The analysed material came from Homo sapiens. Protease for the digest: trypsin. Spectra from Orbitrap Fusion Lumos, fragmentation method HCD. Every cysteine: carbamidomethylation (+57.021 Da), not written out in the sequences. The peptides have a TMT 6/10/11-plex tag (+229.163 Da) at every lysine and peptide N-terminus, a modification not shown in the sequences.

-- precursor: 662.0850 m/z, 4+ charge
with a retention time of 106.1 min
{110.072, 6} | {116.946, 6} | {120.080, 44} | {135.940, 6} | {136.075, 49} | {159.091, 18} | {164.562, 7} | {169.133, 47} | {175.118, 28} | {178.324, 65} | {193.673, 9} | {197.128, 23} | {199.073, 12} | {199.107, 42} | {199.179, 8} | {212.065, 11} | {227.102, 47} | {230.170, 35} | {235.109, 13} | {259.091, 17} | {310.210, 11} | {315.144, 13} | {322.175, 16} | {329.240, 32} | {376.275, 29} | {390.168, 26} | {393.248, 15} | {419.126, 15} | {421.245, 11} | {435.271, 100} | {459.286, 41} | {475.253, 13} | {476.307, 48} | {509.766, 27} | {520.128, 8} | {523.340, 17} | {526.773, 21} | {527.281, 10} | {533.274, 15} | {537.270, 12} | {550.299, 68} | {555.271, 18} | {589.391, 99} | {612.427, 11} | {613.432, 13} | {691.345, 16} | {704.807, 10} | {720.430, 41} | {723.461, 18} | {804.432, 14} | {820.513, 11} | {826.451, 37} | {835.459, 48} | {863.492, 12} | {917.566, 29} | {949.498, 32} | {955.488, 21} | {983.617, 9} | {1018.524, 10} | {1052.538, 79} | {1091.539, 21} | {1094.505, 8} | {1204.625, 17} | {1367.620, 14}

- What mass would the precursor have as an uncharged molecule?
  A neutral mass of 2644.311 Da follows from (m/z − 1.00728) × 4.

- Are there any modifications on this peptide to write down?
  Yes. To be listed: deamidation on N16.

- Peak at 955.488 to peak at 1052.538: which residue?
  The peaks are 97.050 apart, matching proline (P) with residue mass 97.053.

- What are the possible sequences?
  VFIMDNCEELIPEYLN(deam)FIR [0.99]

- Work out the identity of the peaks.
  immonium F (120.080); immonium Y (136.075); y1 (175.118); PE-CO internal (199.107); PE internal (227.102); whole tag (230.170); EE internal (259.091); b1 (329.240); PEY internal (390.168); CEE internal (419.126); y3 (435.271); b2 (476.307); y8²⁺ (526.773); y4-NH3 (533.274); y4 (550.299); b3 (589.391); b4 (720.430); y6 (826.451); b5 (835.459); b6 (949.498); y7 (955.488); y8 (1052.538); b9 (1367.620)

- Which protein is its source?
  Heat shock protein HSP 90-alpha (HSP90AA1, P07900), residues 368 to 386.

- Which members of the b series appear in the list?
  b1, b2, b3, b4, b5, b6 and b9.